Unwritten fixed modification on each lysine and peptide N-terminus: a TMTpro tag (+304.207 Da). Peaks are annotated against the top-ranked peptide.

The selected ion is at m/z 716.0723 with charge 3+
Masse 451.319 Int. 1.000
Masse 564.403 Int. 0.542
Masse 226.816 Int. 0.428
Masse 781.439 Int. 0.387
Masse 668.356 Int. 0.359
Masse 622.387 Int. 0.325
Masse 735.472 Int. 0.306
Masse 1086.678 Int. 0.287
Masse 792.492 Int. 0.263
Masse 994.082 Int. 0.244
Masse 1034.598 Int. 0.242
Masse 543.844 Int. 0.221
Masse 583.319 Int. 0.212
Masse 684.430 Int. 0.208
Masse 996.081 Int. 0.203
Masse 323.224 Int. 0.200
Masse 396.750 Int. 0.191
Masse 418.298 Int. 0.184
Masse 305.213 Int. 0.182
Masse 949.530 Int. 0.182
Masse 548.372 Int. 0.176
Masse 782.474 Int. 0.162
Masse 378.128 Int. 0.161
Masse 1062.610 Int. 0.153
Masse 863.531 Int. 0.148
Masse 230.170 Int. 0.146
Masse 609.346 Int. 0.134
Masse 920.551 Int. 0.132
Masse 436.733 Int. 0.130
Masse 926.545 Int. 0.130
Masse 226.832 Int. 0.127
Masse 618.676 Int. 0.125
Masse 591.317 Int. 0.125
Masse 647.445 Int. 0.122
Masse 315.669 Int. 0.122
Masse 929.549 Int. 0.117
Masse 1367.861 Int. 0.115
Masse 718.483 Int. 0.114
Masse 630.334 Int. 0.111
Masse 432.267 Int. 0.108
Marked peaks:
ion	m/z
y1+	451.319
y2+	564.403
b3+	622.387
b4+	735.472
b5+	792.492
b8+	1034.598
b1+	418.298
tag ion	305.213
y4+	782.474
b6+	863.531
b7+	920.551
y3-CH4SO+	647.445
Proposed sequence: IGFLGAGNMAQAM(+15.99)IK, 95%; else IGFLGAGNM(+15.99)AQAMIK, 5%
PTMs: oxidation on M13 | Calculated monoisotopic mass: 2145.1935 Da | Error: +0.7 ppm | Bonds covered: 10 of 14 | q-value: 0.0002 | Source protein: Pyrroline-5-carboxylate reductase (proC, Q6MQK1) | Protein positions: 10-24 | Precursor neutral mass: 2145.195 Da | Residues whose order the peaks leave open: G2-F3, M9-Q11, A12-M13

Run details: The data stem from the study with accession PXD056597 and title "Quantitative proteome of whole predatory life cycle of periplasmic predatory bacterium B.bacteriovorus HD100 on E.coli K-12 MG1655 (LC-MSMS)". The sample under study is from Bdellovibrio bacteriovorus HD100. Conditions of this sample: strain: HD100 and K-12 MG1655; material: cell pellet; genotype: wild type; medium: Ca/HEPES buffer. The protease used was trypsin. These spectra were measured on Orbitrap Fusion Lumos.